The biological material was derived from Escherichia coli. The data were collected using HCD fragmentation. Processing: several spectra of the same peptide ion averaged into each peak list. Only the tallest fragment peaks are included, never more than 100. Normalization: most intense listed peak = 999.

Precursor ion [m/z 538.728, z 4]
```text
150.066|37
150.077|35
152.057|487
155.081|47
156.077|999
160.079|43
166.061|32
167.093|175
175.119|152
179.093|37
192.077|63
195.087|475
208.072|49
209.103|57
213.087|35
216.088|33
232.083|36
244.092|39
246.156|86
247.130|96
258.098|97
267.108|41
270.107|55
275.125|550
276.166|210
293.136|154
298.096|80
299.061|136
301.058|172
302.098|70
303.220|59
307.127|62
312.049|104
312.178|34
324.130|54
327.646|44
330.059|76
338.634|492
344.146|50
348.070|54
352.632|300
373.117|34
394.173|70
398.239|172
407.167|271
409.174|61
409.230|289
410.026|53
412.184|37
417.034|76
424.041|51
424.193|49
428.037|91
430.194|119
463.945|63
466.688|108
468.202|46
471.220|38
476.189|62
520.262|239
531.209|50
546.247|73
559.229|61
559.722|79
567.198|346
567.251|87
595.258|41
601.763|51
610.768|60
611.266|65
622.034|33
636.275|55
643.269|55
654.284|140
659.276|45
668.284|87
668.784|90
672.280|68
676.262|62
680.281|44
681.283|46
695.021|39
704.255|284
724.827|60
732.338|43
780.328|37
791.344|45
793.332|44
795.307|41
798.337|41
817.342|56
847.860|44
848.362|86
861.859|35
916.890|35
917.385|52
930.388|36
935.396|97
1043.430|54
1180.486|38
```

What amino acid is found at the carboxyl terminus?
H = histidine.

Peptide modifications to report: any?
Yes, list carbamidomethylation on C5 and deamidation on N8.

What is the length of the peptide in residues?
19 residues.

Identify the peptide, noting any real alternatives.
HGPDC[+57.0215]HLN[+0.9840]EGVSGHSHHHH
Est. probability: 99%
Lower-ranked matches: none

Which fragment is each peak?
| m/z | ion |
|---|---|
| 155.081 | int(GP) |
| 156.077 | y1 |
| 167.093 | a2 |
| 195.087 | b2 |
| 213.087 | int(PD) |
| 270.107 | int(GPD) |
| 275.125 | y2-H2O |
| 293.136 | y2 |
| 298.096 | int(C[+57.0215]H) |
| 302.098 | int(N[+0.9840]EG) |
| 327.646 | y5++ |
| 352.632 | b6++ |
| 373.117 | int(PDC[+57.0215]) |
| 407.167 | b4 |
| 409.174 | b7++ |
| 412.184 | y3-H2O |
| 430.194 | y3 |
| 466.688 | b8++ |
| 468.202 | y8++ |
| 531.209 | b9++ |
| 546.247 | y10++ |
| 559.722 | b10++ |
| 567.198 | b5 |
| 567.251 | y4 |
| 601.763 | y11-H2O++ |
| 610.768 | y11++ |
| 611.266 | y11++ iso1 |
| 636.275 | y5-H2O |
| 654.284 | y5 |
| 659.276 | y12-H2O++ |
| 668.284 | y12++ |
| 668.784 | y12++ iso1 |
| 672.280 | y18+++ |
| 676.262 | a6 |
| 681.283 | b13++ |
| 704.255 | b6 |
| 724.827 | y13++ |
| 791.344 | y6 |
| 793.332 | b15++ |
| 817.342 | b7 |
| 848.362 | y7 |
| 861.859 | b16++ |
| 917.385 | y8-H2O |
| 930.388 | b17++ |
| 935.396 | y8 |

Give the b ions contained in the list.
b2, b4, b5, b6, b7, b8, b9, b10, b13, b15, b16 and b17.

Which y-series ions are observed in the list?
y1, y2, y3, y4, y5, y6, y7, y8, y10, y11, y12, y13 and y18.